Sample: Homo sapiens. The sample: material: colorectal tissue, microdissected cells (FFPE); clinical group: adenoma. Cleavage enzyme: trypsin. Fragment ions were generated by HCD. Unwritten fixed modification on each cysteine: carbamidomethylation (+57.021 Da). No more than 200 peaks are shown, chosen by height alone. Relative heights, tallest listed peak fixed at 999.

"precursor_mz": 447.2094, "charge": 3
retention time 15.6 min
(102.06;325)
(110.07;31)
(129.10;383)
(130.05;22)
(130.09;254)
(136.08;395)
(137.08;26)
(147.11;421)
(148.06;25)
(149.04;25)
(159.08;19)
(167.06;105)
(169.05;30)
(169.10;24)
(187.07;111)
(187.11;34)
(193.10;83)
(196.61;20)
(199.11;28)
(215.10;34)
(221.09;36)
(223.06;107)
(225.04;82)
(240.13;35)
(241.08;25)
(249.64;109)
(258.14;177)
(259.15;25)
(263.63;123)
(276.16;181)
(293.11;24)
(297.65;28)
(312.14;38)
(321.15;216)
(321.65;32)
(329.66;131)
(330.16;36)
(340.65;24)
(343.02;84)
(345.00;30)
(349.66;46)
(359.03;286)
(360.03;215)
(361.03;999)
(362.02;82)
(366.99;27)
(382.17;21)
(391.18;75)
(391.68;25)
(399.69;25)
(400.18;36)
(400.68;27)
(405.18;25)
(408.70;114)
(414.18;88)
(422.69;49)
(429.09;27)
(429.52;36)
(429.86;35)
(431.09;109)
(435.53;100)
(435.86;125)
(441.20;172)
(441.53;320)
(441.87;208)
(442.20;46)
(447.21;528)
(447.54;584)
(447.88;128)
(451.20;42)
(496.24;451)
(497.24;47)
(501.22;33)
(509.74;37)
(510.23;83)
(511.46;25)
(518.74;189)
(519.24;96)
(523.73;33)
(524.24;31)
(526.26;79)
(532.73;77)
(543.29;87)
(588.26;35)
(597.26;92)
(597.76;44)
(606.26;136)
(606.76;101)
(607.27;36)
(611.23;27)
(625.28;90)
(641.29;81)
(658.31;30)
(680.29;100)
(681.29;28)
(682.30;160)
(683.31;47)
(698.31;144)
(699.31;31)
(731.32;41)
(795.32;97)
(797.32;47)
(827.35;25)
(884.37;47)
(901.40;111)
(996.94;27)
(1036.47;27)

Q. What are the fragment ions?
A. [(147.11, "y1 +K"), (276.16, "y2 +E"), (496.24, "y4 +GY"), (625.28, "y5 +E"), (682.30, "y6 +G"), (797.32, "y7 +N(deam)"), (606.26, "y10²⁺ +REE"), (543.29, "b4"), (658.31, "b5 +N(deam)"), (329.66, "b5²⁺"), (422.69, "b7²⁺ +GE"), (901.40, "b8 +G"), (451.20, "b8²⁺"), (532.73, "b9²⁺ +Y"), (597.26, "b10²⁺ +E"), (129.10, "y1-H2O"), (130.09, "y1-NH3"), (258.14, "y2-H2O"), (199.11, "b3-NH3²⁺"), (526.26, "b4-NH3"), (263.63, "b4-NH3²⁺"), (641.29, "b5-NH3"), (321.15, "b5-NH3²⁺"), (698.31, "b6-NH3"), (349.66, "b6-NH3²⁺"), (827.35, "b7-NH3"), (414.18, "b7-NH3²⁺"), (884.37, "b8-NH3"), (523.73, "b9-H2O²⁺"), (588.26, "b10-H2O²⁺"), (441.20, "precursor-H2O³⁺"), (441.53, "precursor-NH3³⁺"), (447.21, "precursor³⁺"), (159.08, "int(GE-CO)"), (187.07, "int(GE)"), (193.10, "int(GY-CO)"), (221.09, "int(GY)"), (293.11, "int(YE)"), (102.06, "imm E"), (136.08, "imm Y"), (137.08, "imm Y isotope"), (259.15, "y2-H2O isotope"), (321.65, "b5-NH3²⁺ isotope"), (330.16, "b5²⁺ isotope"), (441.87, "precursor-NH3³⁺ isotope"), (442.20, "precursor-NH3³⁺ 2nd isotope"), (447.54, "precursor³⁺ isotope"), (447.88, "precursor³⁺ 2nd isotope"), (497.24, "y4 isotope"), (597.76, "b10²⁺ isotope"), (683.31, "y6 isotope")]

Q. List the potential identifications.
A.
* KREEN(deam)GEGYEK	high

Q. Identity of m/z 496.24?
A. Peak m/z 496.24 -> y4: the last 4 residues (GYEK), charge 1+.